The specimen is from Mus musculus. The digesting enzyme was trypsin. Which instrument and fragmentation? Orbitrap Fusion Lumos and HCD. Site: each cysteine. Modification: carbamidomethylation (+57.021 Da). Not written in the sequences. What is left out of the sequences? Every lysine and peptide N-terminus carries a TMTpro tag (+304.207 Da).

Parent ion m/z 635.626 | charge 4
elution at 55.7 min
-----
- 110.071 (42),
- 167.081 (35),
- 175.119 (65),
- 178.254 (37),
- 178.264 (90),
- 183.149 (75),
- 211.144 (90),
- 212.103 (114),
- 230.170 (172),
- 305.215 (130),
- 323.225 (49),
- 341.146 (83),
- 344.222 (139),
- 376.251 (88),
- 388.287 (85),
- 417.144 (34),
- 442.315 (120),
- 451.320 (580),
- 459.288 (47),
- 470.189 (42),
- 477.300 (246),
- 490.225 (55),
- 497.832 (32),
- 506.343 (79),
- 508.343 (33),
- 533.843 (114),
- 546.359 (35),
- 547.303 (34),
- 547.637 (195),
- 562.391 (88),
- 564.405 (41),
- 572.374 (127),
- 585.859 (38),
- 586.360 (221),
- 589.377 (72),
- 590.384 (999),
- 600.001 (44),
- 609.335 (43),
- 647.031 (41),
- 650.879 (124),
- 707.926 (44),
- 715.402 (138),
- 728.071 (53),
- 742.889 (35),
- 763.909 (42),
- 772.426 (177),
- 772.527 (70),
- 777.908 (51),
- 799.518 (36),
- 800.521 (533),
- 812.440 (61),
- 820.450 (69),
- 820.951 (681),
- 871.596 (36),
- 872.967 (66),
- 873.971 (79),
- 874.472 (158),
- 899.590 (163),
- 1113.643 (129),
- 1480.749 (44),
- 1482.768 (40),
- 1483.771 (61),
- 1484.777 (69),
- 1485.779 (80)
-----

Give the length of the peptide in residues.
14 residues in total.

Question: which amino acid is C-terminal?
K, that is, lysine.

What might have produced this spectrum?
ATIPLVPNEECQKK
Match confidence: 99%
Other candidates: none in contention

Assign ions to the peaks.
* 451.320 = y1
* 442.315 = y2²⁺
* 506.343 = y3²⁺
* 586.360 = y4²⁺
* 650.879 = y5²⁺
* 715.402 = y6²⁺
* 772.426 = y7²⁺
* 820.951 = y8²⁺
* 547.637 = y8³⁺
* 376.251 = b1
* 477.300 = b2
* 590.384 = b3
* 800.521 = b5
* 899.590 = b6
* 497.832 = y3-NH3²⁺
* 763.909 = y7-NH3²⁺
* 812.440 = y8-NH3²⁺
* 459.288 = b2-H2O
* 572.374 = b3-H2O
* 562.391 = a3
* 772.527 = a5
* 871.596 = a6
* 183.149 = int. IP-CO
* 211.144 = int. IP
* 212.103 = int. PN
* 341.146 = int. PNE
* 470.189 = int. PNEE
* 305.215 = tag ion

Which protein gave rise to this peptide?
Plasma kallikrein (Klkb1, P26262), residues 538 to 551.